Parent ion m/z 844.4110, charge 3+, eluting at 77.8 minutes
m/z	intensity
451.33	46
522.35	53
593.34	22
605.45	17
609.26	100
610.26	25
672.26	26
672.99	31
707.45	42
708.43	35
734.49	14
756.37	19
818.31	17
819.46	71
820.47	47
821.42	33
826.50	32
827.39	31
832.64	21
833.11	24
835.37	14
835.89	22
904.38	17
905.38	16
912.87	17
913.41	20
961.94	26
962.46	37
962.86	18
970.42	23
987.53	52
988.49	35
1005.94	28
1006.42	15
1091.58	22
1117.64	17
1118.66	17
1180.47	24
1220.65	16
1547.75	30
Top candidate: [+304.2071]-STLQDSDEYSNPAPLPLDQH
Estimated confidence: very likely, 90%
Calculated mass: 2530.2148 Da; Precursor error: -1.4 ppm; Matched intensity: 41%; Cleavages seen: 6 of 19; Specificity: one end was not made by the enzyme; Order not fixed by the main ion series: S1-Q4, D5-E8, S10-N11, P12-A13, P14-L15, P16-H20
Annotated peaks: 609.26 = y5, 610.26 = y5 13C, 672.26 = b9++, 734.49 = b4, 819.46 = y7, 820.47 = y7 13C, 833.11 = y15-H2O++, 962.46 = b15++, 970.42 = y9-NH3, 987.53 = y9, 988.49 = y9 13C, 1180.47 = b8

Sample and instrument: Species of origin: Homo sapiens. The sample: strain: Ramos; material: cells; extract: streptavidin enrichment of probe-labelled proteins (protein-directed ABPP); method: TMT multiplex, MS3, Orbitrap; multiplexed conditions: DMSO or competitors FWG-1A, FWG-1B, FWG-2A, FWG-2B (50 µM, 3 h) followed by alkyne probes FWG-3A, FWG-3B, FWG-4A, FWG-4B (10 µM, 1 h); fraction: 04. The sample was digested using trypsin. Fragmentation = CID. MS2 resolution: low (0.5 m/z tolerance).